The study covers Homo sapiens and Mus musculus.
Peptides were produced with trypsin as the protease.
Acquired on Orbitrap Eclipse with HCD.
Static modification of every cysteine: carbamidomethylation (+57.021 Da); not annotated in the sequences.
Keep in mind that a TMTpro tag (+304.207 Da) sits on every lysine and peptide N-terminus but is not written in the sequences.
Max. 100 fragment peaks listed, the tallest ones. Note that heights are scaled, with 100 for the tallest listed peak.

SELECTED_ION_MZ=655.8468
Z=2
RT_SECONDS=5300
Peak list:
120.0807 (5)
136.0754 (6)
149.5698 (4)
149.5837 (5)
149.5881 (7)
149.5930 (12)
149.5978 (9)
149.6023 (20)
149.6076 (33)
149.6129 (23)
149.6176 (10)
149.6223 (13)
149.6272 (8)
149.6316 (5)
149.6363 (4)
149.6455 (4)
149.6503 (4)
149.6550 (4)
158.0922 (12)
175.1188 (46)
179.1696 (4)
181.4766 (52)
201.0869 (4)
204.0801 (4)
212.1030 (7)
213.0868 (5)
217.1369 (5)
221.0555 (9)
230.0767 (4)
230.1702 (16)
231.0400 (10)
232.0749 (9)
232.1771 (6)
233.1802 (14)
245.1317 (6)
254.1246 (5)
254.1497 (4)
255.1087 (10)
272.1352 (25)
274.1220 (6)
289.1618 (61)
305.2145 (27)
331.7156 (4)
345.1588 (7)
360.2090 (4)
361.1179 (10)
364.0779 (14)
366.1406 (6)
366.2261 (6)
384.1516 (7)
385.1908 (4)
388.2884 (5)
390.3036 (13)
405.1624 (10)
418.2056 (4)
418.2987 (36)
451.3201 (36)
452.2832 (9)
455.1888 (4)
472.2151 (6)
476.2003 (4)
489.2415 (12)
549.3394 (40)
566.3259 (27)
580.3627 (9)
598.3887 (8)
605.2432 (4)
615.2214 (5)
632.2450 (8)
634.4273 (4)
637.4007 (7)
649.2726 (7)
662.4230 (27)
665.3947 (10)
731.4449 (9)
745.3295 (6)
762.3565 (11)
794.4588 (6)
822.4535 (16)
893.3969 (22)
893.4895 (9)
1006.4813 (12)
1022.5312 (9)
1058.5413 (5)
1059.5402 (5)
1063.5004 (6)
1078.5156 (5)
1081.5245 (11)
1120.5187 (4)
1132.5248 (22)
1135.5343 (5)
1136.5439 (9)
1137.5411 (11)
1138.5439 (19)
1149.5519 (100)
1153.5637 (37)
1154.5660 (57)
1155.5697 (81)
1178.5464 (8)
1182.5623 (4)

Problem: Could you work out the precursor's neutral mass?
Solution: Using (m/z − 1.00728) × 2, the mass is 1309.679 Da.

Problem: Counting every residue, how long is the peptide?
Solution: Residue count: 8.

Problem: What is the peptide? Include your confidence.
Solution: LMLCAENR
P(correct): 0.99

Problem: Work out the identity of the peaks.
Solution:
- y1-NH3, 158.0922
- y1, 175.1188
- y2-NH3, 272.1352
- y2, 289.1618
- intact tag, 305.2145
- int(LCA), 345.1588
- int(CAE), 361.1179
- a1, 390.3036
- int(MLC), 405.1624
- y3, 418.2056
- b1, 418.2987
- y4-NH3, 472.2151
- int(MLCA), 476.2003
- y4, 489.2415
- b2, 549.3394
- y5-NH3, 632.2450
- a3, 634.4273
- y5, 649.2726
- b3, 662.4230
- y6-NH3, 745.3295
- y6, 762.3565
- a4, 794.4588
- b4, 822.4535
- y7, 893.3969
- b5, 893.4895
- b6, 1022.5312